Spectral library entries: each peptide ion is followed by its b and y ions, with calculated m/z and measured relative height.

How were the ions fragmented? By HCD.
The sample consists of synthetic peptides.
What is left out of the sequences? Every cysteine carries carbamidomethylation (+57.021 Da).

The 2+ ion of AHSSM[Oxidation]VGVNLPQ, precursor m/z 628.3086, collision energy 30
147.076	15 [y1]
209.103	2 [b2]
244.129	100 [y2]
343.650	3 [b7++]
357.213	4 [y3]
393.184	3 [b8++]
450.206	2 [b9++]
506.748	4 [b10++]
530.203	3 [b5]
629.271	4 [b6]
686.293	3 [b7]
785.361	6 [b8]
899.404	12 [b9]
1012.488	26 [b10]

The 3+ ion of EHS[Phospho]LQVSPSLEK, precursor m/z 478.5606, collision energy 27
147.113	12 [y1]
267.109	3 [b2]
276.155	5 [y2]
287.166	22 [y5++]
330.682	12 [y6++]
338.129	8 [b5++]
387.663	2 [b6++]
389.239	4 [y3]
434.107	2 [b3]
444.245	1 [y8++]
476.271	12 [y4]
547.191	5 [b4]
573.324	100 [y5]
660.356	49 [y6]
675.250	26 [b5]
759.425	19 [y7]
774.318	8 [b6]

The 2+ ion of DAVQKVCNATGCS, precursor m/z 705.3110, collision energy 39
106.050	13 [y1]
187.071	100 [b2]
266.081	93 [y2]
286.140	62 [b3]
321.184	6 [b6++]
323.102	11 [y3]
414.198	16 [b4]
424.150	12 [y4]
493.740	4 [b9++]
495.187	5 [y5]
542.293	6 [b5]
641.362	32 [b6]
801.392	11 [b7]
915.435	8 [b8]
986.472	6 [b9]
996.424	8 [y9]

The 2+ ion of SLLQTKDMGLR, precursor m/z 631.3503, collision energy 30
175.119	14 [y1]
201.123	62 [b2]
288.203	2 [y2]
314.207	20 [b3]
345.224	6 [y3]
410.721	1 [y7++]
442.266	5 [b4]
474.750	21 [y8++]
476.265	40 [y4]
531.292	100 [y9++]
543.314	6 [b5]
587.834	11 [y10++]
591.292	28 [y5]
719.387	29 [y6]
786.436	15 [b7]
820.435	83 [y7]
917.476	4 [b8]
948.493	63 [y8]
1061.577	35 [y9]
1087.582	1 [b10]

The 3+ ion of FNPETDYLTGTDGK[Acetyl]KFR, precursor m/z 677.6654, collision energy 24
262.119	15 [b2]
526.280	1 [y9++]
582.822	2 [y10++]
664.354	2 [y11++]
721.867	3 [y12++]
772.391	10 [y13++]
836.912	5 [y14++]
885.439	100 [y15++]
942.460	2 [y16++]
950.505	1 [y8]
1051.553	1 [y9]

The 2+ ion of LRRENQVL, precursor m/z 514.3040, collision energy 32
132.102	6 [y1]
231.170	5 [y2]
270.192	1 [b2]
278.172	4 [b4++]
335.193	25 [b5++]
399.222	18 [b6++]
448.757	15 [b7++]
457.762	100 [y7++]
555.336	1 [b4]
669.379	3 [b5]
758.416	5 [y6]
914.517	1 [y7]

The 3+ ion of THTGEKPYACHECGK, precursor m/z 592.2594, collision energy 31
147.113	2 [y1]
204.134	4 [y2]
239.114	71 [b2]
315.637	2 [y5++]
340.162	9 [b3]
364.165	10 [y3]
376.190	2 [b7++]
395.652	2 [y6++]
431.171	3 [y7++]
457.722	2 [b8++]
493.208	6 [y4]
526.226	4 [b5]
561.229	16 [y9++]
573.256	2 [b10++]
625.276	11 [y10++]
630.266	9 [y5]
641.785	3 [b11++]
654.321	3 [b6]
689.798	2 [y11++]
706.307	3 [b12++]
718.308	25 [y12++]
768.832	100 [y13++]
786.322	2 [b13++]
790.297	9 [y6]
814.833	3 [b14++]
837.362	2 [y14++]
861.334	12 [y7]
1024.397	6 [y8]
1121.450	29 [y9]
1249.545	1 [y10]